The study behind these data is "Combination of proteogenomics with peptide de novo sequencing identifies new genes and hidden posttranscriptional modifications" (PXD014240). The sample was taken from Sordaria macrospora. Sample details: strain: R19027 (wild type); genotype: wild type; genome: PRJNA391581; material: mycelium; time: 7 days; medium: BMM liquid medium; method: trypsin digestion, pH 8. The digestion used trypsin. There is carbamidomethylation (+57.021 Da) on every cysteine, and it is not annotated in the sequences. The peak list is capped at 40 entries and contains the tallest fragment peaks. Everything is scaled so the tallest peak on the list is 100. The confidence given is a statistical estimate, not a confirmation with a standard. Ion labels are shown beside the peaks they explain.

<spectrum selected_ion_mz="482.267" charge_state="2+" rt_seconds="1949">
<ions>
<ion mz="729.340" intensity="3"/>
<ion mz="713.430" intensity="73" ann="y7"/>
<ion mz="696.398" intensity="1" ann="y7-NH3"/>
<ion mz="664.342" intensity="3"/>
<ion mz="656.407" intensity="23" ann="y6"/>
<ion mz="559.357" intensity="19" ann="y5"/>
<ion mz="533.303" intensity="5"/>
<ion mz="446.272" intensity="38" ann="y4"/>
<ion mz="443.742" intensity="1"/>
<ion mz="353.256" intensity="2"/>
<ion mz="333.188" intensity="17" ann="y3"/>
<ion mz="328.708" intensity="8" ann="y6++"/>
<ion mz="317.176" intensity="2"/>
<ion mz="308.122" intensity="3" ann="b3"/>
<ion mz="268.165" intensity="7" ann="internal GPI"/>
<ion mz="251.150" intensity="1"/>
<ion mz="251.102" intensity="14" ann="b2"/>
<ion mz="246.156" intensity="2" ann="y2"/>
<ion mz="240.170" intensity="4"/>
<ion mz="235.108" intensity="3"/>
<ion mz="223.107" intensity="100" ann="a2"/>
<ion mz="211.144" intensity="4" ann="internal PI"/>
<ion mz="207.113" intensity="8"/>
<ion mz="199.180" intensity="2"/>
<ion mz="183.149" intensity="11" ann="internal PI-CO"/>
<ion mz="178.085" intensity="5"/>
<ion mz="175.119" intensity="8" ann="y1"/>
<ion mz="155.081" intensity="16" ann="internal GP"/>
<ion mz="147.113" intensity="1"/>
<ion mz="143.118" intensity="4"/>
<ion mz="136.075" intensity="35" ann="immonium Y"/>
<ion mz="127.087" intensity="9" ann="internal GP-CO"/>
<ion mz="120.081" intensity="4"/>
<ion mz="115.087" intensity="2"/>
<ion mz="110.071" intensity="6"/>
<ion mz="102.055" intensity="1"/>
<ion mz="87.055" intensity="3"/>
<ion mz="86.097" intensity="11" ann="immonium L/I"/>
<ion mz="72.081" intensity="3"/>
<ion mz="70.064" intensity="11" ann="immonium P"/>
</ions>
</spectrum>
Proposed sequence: SYGPILSAR 99%
Modified residues: none
Chemical formula: C43H70N12O13
Calculated monoisotopic mass: 962.5185 Da
Explained intensity: 86%
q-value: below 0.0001
Protein: Uncharacterized protein (SMACR_05371, A0A8S8ZJC0)
Position in protein: 470-478
Order not shown by the fragments: S1-Y2